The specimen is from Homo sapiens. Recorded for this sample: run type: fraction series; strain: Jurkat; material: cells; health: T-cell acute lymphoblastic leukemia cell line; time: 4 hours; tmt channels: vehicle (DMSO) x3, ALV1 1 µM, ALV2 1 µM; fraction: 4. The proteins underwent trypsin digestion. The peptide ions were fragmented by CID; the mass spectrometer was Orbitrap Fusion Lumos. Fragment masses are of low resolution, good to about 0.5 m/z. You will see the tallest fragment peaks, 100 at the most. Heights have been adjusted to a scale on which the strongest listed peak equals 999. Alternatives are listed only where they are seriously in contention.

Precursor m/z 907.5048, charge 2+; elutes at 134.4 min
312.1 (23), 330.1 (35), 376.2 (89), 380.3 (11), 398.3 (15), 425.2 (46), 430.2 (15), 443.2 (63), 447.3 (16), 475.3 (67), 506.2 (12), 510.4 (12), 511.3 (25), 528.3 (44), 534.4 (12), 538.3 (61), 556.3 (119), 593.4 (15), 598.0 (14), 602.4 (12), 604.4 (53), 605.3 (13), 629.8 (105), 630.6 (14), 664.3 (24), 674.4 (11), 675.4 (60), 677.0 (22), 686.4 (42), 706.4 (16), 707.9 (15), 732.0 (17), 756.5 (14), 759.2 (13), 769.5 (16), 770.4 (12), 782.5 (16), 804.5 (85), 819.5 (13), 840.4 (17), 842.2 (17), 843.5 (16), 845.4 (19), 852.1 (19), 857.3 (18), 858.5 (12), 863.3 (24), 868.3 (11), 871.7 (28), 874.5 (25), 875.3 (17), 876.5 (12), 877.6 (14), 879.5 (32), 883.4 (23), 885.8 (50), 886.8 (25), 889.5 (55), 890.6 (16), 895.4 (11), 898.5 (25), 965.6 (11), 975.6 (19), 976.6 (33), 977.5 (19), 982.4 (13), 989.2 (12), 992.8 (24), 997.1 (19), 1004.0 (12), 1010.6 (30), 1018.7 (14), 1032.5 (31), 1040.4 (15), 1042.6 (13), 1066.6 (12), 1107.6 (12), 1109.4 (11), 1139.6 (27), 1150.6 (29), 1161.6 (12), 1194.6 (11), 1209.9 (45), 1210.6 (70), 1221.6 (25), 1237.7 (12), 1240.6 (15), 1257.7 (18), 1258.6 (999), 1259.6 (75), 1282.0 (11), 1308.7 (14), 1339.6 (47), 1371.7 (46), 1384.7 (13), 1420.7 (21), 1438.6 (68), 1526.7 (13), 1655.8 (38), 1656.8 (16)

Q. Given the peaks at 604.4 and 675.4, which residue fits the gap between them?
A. Observed 71.0, residue mass 71.0, matched to alanine (A).

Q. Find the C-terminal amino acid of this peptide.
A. Lysine [K].

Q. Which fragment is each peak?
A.
376.2  y1
475.3  y2
604.4  y3
675.4  y4
804.5  y5
1032.5  y7
1258.6  y9
629.8  y9^2+
1371.7  y10
686.4  y10^2+
330.1  b3
443.2  b4
556.3  b5
1010.6  b9
1139.6  b10
1210.6  b11
1339.6  b12
1438.6  b13
312.1  b3-H2O
425.2  b4-H2O
538.3  b5-H2O
1420.7  b13-H2O
528.3  a5
883.4  a8
898.5  prec-H2O^2+
605.3  y3 13C
1259.6  y9 13C

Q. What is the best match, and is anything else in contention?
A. LSELLPEEVEAEVK(tmt)
Probability correct: 99%